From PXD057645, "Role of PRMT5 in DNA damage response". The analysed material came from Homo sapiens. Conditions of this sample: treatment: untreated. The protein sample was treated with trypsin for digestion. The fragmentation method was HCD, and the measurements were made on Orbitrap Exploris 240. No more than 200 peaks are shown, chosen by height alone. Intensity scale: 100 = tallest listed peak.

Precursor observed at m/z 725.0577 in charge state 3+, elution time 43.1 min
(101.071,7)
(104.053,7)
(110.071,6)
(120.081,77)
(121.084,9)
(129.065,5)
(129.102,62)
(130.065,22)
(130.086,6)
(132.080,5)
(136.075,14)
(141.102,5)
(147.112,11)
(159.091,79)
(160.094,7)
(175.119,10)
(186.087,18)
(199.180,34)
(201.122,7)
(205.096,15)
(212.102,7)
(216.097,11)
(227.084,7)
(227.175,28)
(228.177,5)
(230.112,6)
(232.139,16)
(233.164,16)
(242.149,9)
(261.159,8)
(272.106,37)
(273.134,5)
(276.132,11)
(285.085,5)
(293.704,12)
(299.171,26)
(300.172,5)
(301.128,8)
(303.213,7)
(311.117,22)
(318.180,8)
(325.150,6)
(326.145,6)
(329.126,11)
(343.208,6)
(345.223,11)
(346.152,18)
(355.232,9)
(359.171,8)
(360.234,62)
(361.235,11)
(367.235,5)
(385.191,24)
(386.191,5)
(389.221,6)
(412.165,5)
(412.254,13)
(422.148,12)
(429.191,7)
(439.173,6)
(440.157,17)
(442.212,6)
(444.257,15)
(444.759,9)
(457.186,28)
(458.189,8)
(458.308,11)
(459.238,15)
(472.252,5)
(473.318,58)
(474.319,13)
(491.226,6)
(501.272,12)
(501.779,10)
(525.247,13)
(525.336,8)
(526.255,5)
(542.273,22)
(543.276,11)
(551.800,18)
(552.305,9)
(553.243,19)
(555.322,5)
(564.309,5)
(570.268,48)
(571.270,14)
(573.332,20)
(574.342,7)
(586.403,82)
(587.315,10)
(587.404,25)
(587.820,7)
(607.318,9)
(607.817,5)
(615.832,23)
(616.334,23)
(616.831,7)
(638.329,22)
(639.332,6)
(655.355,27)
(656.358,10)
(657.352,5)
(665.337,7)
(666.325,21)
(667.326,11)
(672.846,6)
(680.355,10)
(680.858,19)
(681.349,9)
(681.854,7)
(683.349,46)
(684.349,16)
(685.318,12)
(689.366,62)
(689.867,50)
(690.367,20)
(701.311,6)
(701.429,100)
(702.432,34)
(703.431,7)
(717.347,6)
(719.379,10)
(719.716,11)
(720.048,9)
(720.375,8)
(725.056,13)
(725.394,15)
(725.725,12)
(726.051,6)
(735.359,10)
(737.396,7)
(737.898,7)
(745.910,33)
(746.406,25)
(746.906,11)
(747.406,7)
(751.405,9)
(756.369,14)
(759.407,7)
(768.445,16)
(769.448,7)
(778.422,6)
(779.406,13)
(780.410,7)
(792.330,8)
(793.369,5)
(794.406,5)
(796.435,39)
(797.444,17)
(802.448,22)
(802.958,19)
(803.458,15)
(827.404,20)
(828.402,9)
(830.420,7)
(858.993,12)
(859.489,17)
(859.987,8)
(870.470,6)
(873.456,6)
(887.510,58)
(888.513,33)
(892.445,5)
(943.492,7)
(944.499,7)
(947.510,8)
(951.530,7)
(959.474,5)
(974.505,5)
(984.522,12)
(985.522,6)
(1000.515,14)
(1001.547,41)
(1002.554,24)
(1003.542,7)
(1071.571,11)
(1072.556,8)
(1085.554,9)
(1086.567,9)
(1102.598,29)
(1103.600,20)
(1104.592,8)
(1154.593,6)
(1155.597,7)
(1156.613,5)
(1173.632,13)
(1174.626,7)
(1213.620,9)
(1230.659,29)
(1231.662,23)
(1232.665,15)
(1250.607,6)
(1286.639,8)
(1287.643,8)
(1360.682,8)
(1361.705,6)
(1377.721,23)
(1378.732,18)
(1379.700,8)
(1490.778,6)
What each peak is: imm(Q) = 101.071, imm(F) = 120.081, imm(F) isotope = 121.084, int. GA = 129.065, y1-H2O = 129.102, y1-NH3 = 130.086, y1 = 147.112, imm(W) = 159.091, imm(W) isotope = 160.094, int. GQ = 186.087, int. LL-CO = 199.180, int. FG = 205.096, int. GAT-H2O = 212.102, int. TN = 216.097, int. LL = 227.175, int. LL isotope = 228.177, int. GAT = 230.112, int. IF-CO = 233.164, int. QL = 242.149, int. IF = 261.159, b2 = 272.106, int. FGA = 276.132, y5++ = 293.704, int. GQL = 299.171, int. GQL isotope = 300.172, a3 = 301.128, y2 = 303.213, b3-H2O = 311.117, int. IFG = 318.180, b3 = 329.126, y3-NH3 = 343.208, int. QLL = 355.232, y3 = 360.234, y3 isotope = 361.235, int. GQLL = 412.254, a4 = 429.191, b4-H2O = 439.173, b4-NH3 = 440.157, y7++ = 444.257, y7++ isotope = 444.759, b4 = 457.186, b4 isotope = 458.189, b8++ = 472.252, y4 = 473.318, y4 isotope = 474.319, y8++ = 501.272, y8++ isotope = 501.779, a5 = 542.273, a5 isotope = 543.276, y9++ = 551.800, y9++ isotope = 552.305, b5-NH3 = 553.243, b5 = 570.268, b5 isotope = 571.270, y5 = 586.403, y10++ = 587.315, y5 isotope = 587.404, y10++ isotope = 587.820, y11-NH3++ = 607.318, y11-NH3++ isotope = 607.817, y11++ = 615.832, y11++ isotope = 616.334, y11++ 2nd isotope = 616.831, a6 = 655.355, a6 isotope = 656.358, b6-H2O = 665.337, b6-NH3 = 666.325, b6-NH3 isotope = 667.326, y12-H2O++ = 680.355, y12-NH3++ = 680.858, b6 = 683.349, b6 isotope = 684.349, y12++ = 689.366, y12++ isotope = 689.867, y12++ 2nd isotope = 690.367, y6 = 701.429, y6 isotope = 702.432, y6 2nd isotope = 703.431, prec-NH3+++ = 719.379, prec-NH3+++ isotope = 719.716, prec-NH3+++ 2nd isotope = 720.048, prec-NH3+++ 3rd isotope = 720.375, prec+++ = 725.056, prec+++ isotope = 725.394, prec+++ 2nd isotope = 725.725, y13-NH3++ = 737.396, y13-NH3++ isotope = 737.898, y13++ = 745.910, y13++ isotope = 746.406, y13++ 2nd isotope = 746.906, y13++ 3rd isotope = 747.406, a7 = 768.445, a7 isotope = 769.448, b7-H2O = 778.422, b7-NH3 = 779.406, b7-NH3 isotope = 780.410, b7 = 796.435, b7 isotope = 797.444, y14++ = 802.448, y15++ = 858.993, y15++ isotope = 859.489, y15++ 2nd isotope = 859.987, y7-NH3 = 870.470, y7 = 887.510, y7 isotope = 888.513, b8 = 943.492, b8 isotope = 944.499, y17++ = 951.530, y8-NH3 = 984.522, y8-NH3 isotope = 985.522, b9 = 1000.515, y8 = 1001.547, y8 isotope = 1002.554, b10 = 1071.571, y9 = 1102.598, y9 isotope = 1103.600, b11-H2O = 1154.593, b11-NH3 = 1155.597, y10 = 1173.632, y10 isotope = 1174.626, y11-NH3 = 1213.620, y11 = 1230.659, y11 isotope = 1231.662, y11 2nd isotope = 1232.665, b12 = 1286.639, b12 isotope = 1287.643, y12-NH3 = 1360.682, y12 = 1377.721, y12 isotope = 1378.732
Proposed sequence: C[Pyro-carbamidomethyl]KGQLLIFGATNWDLIGRK
ID confidence: 75%
Other possibilities: none
Observed mass: 2172.151 Da